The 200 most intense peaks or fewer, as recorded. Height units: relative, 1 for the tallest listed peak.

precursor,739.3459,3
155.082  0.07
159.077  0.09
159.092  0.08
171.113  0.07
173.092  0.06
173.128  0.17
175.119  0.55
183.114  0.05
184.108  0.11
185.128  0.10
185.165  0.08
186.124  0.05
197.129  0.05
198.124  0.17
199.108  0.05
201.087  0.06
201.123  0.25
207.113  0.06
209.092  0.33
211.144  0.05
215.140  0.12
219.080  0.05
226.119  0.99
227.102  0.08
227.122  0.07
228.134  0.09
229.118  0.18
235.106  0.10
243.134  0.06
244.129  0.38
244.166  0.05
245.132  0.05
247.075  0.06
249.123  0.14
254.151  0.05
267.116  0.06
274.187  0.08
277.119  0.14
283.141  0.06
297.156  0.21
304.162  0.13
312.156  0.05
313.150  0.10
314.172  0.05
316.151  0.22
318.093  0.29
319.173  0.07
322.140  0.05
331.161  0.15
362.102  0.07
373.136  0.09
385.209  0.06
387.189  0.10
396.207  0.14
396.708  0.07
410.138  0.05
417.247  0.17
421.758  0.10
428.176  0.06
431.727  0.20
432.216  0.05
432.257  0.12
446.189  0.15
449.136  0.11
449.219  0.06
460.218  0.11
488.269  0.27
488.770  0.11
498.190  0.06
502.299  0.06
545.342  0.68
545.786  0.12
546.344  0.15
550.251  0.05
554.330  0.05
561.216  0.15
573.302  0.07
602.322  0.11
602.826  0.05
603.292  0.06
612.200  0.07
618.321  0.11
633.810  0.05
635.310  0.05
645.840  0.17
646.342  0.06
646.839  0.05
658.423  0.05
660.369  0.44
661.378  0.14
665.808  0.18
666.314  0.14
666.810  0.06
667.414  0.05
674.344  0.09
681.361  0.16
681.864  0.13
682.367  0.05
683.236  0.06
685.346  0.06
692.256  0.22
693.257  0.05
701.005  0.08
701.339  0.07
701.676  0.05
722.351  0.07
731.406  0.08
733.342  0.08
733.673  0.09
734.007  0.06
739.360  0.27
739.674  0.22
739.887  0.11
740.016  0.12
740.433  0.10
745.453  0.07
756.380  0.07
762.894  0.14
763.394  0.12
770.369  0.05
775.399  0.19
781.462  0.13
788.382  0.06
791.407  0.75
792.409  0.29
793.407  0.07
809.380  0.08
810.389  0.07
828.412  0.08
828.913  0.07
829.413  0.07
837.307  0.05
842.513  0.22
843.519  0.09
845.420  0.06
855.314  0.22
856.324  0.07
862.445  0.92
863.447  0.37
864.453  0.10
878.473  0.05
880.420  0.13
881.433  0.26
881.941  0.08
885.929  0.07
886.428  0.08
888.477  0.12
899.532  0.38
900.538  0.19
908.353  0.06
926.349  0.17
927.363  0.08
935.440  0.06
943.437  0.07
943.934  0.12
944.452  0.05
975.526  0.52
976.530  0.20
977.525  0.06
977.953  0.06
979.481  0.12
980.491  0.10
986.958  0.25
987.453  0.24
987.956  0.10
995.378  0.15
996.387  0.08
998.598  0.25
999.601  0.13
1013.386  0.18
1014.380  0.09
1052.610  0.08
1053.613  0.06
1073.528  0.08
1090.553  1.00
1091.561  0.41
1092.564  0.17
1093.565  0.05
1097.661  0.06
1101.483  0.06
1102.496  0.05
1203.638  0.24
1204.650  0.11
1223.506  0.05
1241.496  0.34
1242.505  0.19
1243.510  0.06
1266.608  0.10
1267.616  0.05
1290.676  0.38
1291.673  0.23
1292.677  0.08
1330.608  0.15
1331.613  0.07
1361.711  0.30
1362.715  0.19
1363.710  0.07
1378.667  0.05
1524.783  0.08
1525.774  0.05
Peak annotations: 175.119 is y_1 +R; 304.162 is y_2 +E; 417.247 is y_3 +I; 545.342 is y_4 +K; 660.369 is y_5 +D; 791.407 is y_6 +M; 396.207 is y_6++; 862.445 is y_7 +A; 431.727 is y_7++; 975.526 is y_8 +L; 488.269 is y_8++; 1090.553 is y_9 +D; 545.786 is y_9++; 1203.638 is y_10 +I; 602.322 is y_10++; 1290.676 is y_11 +S; 645.840 is y_11++; 1361.711 is y_12 +A; 681.361 is y_12++; 1524.783 is y_13 +Y; 762.894 is y_13++; 828.412 is y_14++ +M; 885.929 is y_15++ +D; 943.437 is y_16++ +D; 986.958 is y_17++ +S; 701.005 is y_18+++ +K; 244.129 is b_2 +DK; 331.161 is b_3 +S; 446.189 is b_4 +D; 561.216 is b_5 +D; 692.256 is b_6 +M; 855.314 is b_7 +Y; 926.349 is b_8 +A; 1013.386 is b_9 +S; 1241.496 is b_11 +ID; 845.420 is y_7-NH3; 1073.528 is y_9-NH3; 977.953 is y_17-H2O++; 226.119 is b_2-H2O; 227.102 is b_2-NH3; 313.150 is b_3-H2O; 428.176 is b_4-H2O; 837.307 is b_7-H2O; 908.353 is b_8-H2O; 995.378 is b_9-H2O; 498.190 is b_9-H2O++; 733.342 is parent-H2O+++; 159.077 is int AS; 173.128 is int SI-CO; 183.114 is int SI-H2O; 185.128 is int LA; 201.123 is int SI; 207.113 is int YA-CO; 215.140 is int IE-CO; 219.080 is int DM-CO; 229.118 is int ID; 235.106 is int YA; 243.134 is int IE; 247.075 is int DM; 316.151 is int SID; 318.093 is int SDD; 322.140 is int YAS; 362.102 is int DDM; 387.189 is int ASID; 410.138 is int DMY; 449.136 is int SDDM; 227.122 is b_2-H2O 13C; 245.132 is b_2 13C; 396.708 is y_6++ 13C; 488.770 is y_8++ 13C; 546.344 is y_4 13C; 602.826 is y_10++ 13C; 646.342 is y_11++ 13C; 646.839 is y_11++ 13C2; 661.378 is y_5 13C; 681.864 is y_12++ 13C; 682.367 is y_12++ 13C2; 693.257 is b_6 13C; 701.339 is y_18+++ 13C; 701.676 is y_18+++ 13C2; 733.673 is parent-H2O+++ 13C; 734.007 is parent-H2O+++ 13C2; 763.394 is y_13++ 13C; 792.409 is y_6 13C; 793.407 is y_6 13C2; 828.913 is y_14++ 13C; 829.413 is y_14++ 13C2; 856.324 is b_7 13C; 863.447 is y_7 13C; 864.453 is y_7 13C2; 886.428 is y_15++ 13C; 943.934 is y_16++ 13C; 976.530 is y_8 13C; 977.525 is y_8 13C2; 987.453 is y_17++ 13C; 987.956 is y_17++ 13C2; 996.387 is b_9-H2O 13C; 1091.561 is y_9 13C; 1092.564 is y_9 13C2; 1093.565 is y_9 13C3; 1204.650 is y_10 13C; 1242.505 is b_11 13C; 1243.510 is b_11 13C2; 1291.673 is y_11 13C; 1292.677 is y_11 13C2; 1362.715 is y_12 13C; 1363.710 is y_12 13C2; 1525.774 is y_13 13C
ID: DKSDDMYASIDLAMDKIER
Confidence in the match: secure, 99%
Molecular formula: C92H150N24O35S2 | Calculated mass: 2215.0137 Da | Mass error: +1.0 ppm | Share of listed intensity explained: 68% | Bond coverage: 18 of 18 | Protein: Ribosome hibernation promoting factor (yfiA, Q1DDE8) | Protein positions: 65-83 | Organism: Myxococcus xanthus

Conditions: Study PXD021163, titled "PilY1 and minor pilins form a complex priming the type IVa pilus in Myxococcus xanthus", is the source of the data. The sample was prepared from Myxococcus xanthus DK 1622. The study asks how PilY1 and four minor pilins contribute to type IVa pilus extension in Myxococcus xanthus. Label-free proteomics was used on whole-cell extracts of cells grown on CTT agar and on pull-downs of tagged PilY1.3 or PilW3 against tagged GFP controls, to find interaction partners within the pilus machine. The sample: strain: DK1622 derivative. The sample was digested using trypsin. Instrument of acquisition: Q Exactive.